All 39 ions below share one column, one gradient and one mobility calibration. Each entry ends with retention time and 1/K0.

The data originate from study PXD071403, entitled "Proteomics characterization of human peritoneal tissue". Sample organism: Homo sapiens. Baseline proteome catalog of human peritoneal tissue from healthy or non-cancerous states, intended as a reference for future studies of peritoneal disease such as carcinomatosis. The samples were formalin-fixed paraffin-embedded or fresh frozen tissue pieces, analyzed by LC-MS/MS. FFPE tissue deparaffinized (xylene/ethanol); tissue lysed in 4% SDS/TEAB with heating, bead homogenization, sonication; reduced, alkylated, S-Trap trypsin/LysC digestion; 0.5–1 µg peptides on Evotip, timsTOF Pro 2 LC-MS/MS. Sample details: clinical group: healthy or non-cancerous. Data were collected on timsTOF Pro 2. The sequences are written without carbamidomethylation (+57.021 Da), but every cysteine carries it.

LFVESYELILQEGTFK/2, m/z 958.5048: 36.7 min, 1/K0 1.122
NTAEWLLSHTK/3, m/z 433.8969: 21.5 min, 1/K0 0.720
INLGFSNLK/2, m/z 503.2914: 24.3 min, 1/K0 0.828
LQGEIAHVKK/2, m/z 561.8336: 5.3 min, 1/K0 0.878
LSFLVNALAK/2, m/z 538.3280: 29.6 min, 1/K0 0.835
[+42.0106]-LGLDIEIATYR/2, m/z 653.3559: 39.6 min, 1/K0 0.954
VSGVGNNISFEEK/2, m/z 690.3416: 16.3 min, 1/K0 0.939
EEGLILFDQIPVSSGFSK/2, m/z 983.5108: 36.3 min, 1/K0 1.107
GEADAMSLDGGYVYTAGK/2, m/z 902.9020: 23.4 min, 1/K0 1.040
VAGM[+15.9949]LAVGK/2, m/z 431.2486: 8.2 min, 1/K0 0.726
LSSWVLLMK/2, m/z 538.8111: 31.6 min, 1/K0 0.818
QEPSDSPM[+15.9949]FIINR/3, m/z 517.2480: 19.8 min, 1/K0 0.764
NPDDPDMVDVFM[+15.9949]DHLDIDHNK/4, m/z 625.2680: 29.5 min, 1/K0 0.827
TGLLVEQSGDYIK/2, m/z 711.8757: 22.6 min, 1/K0 1.000
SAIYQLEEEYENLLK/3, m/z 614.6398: 38.1 min, 1/K0 0.855
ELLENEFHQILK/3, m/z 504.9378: 28.7 min, 1/K0 0.762
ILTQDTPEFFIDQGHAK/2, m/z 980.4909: 26.2 min, 1/K0 1.136
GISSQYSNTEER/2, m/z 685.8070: 8.4 min, 1/K0 0.941
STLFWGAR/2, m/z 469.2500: 23.4 min, 1/K0 0.783
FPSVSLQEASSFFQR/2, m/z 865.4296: 34.9 min, 1/K0 1.064
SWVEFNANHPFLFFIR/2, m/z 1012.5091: 38.2 min, 1/K0 1.191
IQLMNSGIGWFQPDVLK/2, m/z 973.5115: 36.6 min, 1/K0 1.143
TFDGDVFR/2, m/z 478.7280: 19.8 min, 1/K0 0.800
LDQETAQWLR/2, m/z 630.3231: 21.3 min, 1/K0 0.947
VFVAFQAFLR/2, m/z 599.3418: 35.2 min, 1/K0 0.877
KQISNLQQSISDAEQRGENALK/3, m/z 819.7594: 25.9 min, 1/K0 1.030
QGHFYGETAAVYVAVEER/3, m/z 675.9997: 24.3 min, 1/K0 0.975
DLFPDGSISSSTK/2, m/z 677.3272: 22.9 min, 1/K0 0.920
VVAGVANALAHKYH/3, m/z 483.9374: 13.9 min, 1/K0 0.777
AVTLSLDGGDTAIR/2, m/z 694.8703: 22.9 min, 1/K0 0.941
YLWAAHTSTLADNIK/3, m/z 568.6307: 23.0 min, 1/K0 0.802
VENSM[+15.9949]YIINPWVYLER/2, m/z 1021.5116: 37.4 min, 1/K0 1.133
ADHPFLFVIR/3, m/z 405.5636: 27.8 min, 1/K0 0.708
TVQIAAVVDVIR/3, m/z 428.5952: 30.2 min, 1/K0 0.742
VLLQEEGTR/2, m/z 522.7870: 10.8 min, 1/K0 0.845
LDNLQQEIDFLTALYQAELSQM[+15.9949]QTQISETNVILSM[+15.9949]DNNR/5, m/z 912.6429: 41.9 min, 1/K0 1.052
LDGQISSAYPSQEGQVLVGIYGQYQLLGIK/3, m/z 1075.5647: 38.0 min, 1/K0 1.205
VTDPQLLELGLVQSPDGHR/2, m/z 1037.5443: 28.5 min, 1/K0 1.170
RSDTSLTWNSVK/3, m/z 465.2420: 14.2 min, 1/K0 0.762